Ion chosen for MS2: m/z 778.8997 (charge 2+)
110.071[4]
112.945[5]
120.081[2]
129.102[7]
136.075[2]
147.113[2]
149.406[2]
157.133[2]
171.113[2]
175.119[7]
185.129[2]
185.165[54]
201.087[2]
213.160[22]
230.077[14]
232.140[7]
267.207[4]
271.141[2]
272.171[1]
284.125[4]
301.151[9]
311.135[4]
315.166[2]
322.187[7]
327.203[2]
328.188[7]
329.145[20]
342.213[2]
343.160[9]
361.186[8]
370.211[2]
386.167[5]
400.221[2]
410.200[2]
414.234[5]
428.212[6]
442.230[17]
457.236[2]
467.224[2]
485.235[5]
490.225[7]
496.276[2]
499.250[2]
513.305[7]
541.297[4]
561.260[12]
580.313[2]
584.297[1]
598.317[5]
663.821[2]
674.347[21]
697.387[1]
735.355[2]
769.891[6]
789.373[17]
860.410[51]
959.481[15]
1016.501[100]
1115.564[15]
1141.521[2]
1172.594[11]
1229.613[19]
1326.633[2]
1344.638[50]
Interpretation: IVDGGVGVADIAEEGR
Confidence in the match: 99%
Elemental formula: C65H109N19O25; Monoisotopic mass: 1555.7842 Da; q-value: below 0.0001; From protein: Sigma54 specific transcriptional regulator, Fis family (Pden_0224, A1AYJ4); Order not fixed by the main ion series: I1-V2
Peak annotations:
ion	m/z
y10	1016.501
a2	185.165
y8	860.410
y14	1344.638
b2	213.160
y6	674.347
int. VDGG	329.145
y13	1229.613
b5	442.230
y7	789.373
y11	1115.564
y9	959.481
int. DGG	230.077
y5	561.260
y12	1172.594
int. GVAD	343.160
y3	361.186
y4	490.225
a6	513.305
y1	175.119
y2	232.140
b3	328.188
precursor-H2O(2+)	769.891
b7	598.317
a5	414.234
b6	541.297
int. AE	201.087
int. IA	185.129
y14-H2O	1326.633
int. IA-CO	157.133
y14-H2O(2+)	663.821
b7-H2O	580.313
int. GGVG	271.141
int. VA	171.113
int. VGVA	327.203
b8	697.387

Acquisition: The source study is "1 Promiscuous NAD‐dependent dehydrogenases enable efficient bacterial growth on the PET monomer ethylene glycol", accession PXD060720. Species of origin: Paracoccus denitrificans SD1. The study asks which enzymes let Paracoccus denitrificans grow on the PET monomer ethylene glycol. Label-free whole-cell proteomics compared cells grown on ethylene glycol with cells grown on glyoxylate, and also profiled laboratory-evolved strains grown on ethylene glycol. Recorded for this sample: material: cells. The proteins were cleaved with trypsin. Instrument: Orbitrap Exploris 480, HCD.